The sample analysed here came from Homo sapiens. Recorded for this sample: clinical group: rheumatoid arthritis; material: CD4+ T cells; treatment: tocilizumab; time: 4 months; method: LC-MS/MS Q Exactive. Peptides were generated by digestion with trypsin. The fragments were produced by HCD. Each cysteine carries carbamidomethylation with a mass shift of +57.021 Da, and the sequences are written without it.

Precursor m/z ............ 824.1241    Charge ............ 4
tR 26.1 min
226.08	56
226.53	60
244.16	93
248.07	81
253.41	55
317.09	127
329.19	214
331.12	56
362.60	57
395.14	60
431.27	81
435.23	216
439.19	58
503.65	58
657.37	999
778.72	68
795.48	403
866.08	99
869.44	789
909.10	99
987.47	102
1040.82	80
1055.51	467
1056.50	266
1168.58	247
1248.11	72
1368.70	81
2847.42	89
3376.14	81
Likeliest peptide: SSCSFETCPRPTEKQEAELGEPDPEQKR via the M+1 peak (prob. 0.85)
Modifications: only the fixed ones; Protein: Myosin phosphatase Rho-interacting protein (MPRIP, Q6WCQ1); Residues: 501-528; Protein's organism: Homo sapiens; Neutral mass: 3292.467 Da (M+1 peak); Order not shown by the fragments: S1-C8, P9-E16, A17-E18, G20-E21, P22-D23, P24-E25, Q26-R28
Explained peaks:
  248.07 internal-SC
  317.09 b3-H2O+
  329.19 y5++
  395.14 internal-CSF
  431.27 y3+
  435.23 y7++
  657.37 y5+
  778.72 y20+++
  869.44 y7+
  1055.51 y9+
  1168.58 y10+
  1368.70 y12+